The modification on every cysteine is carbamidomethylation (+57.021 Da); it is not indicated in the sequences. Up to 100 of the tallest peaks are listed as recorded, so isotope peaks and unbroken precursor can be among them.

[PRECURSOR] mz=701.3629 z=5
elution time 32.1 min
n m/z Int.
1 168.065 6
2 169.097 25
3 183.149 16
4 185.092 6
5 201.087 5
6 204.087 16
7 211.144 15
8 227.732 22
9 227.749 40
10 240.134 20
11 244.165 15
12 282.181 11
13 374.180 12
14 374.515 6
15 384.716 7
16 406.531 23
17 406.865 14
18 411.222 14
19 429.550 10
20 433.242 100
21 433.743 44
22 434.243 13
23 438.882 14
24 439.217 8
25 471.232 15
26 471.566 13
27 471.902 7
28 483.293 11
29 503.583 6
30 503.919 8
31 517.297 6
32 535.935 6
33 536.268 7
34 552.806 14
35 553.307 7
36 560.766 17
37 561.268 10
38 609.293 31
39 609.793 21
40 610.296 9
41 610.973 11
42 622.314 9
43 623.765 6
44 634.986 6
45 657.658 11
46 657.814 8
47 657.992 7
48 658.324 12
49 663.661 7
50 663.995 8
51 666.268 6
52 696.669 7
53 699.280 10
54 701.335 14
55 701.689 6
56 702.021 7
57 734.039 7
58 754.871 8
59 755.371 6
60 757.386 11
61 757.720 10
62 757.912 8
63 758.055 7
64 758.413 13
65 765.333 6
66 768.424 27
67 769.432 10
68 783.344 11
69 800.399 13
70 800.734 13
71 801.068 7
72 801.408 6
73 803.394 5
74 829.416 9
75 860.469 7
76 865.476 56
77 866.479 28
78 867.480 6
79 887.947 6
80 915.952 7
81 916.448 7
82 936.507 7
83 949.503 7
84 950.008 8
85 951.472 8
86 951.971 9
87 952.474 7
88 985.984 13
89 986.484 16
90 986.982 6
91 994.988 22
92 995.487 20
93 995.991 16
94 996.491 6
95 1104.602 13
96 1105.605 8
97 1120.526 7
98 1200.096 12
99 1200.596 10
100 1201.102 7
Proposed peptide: LPEDDEPPARPPPPPPAGASPLAEPAAPPSTPAAPK
Reliability: 99%
Chemical formula: C158H244N40O50
Error: +0.0 ppm
Backbone bonds with an ion: 16 of 35
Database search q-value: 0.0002
Observed mass: 3501.778 Da
Identified fragments:
y2: 244.165
y5: 483.293
y8: 768.424
y8^2: 384.716
y9: 865.476
y9^2: 433.242
y10: 936.507
y12: 1104.602
y12^2: 552.806
y16^2: 757.912
y21^2: 949.503
b2: 211.144
b6: 699.280
b10: 1120.526
b10^2: 560.766
b11^2: 609.293
b12^2: 657.814
b14^2: 754.871
b15^2: 803.394
b18^2: 915.952
b19^2: 951.472
b20^2: 994.988
b24^2: 1200.096
b20-18^2: 985.984
a2: 183.149
internal-PA: 169.097
internal-SP: 185.092
internal-AE: 201.087
internal-PAA: 240.134
internal-PLA: 282.181
internal-PLAE: 411.222
y9^2 13C: 433.743
y9^2 13C2: 434.243
y12^2 13C: 553.307
b10^2 13C: 561.268
b11^2 13C: 609.793
b11^2 13C2: 610.296
b14^2 13C: 755.371
y16^2 13C: 758.413
y8 13C: 769.432
y9 13C: 866.479
y9 13C2: 867.480
b18^2 13C: 916.448
y21^2 13C: 950.008
b19^2 13C: 951.971
b19^2 13C2: 952.474
b20-18^2 13C: 986.484
b20-18^2 13C2: 986.982
b20^2 13C: 995.487
b20^2 13C2: 995.991
b20^2 13C3: 996.491
y12 13C: 1105.605
b24^2 13C: 1200.596
b24^2 13C2: 1201.102

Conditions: Digestion enzyme: trypsin. Fragmentation by HCD.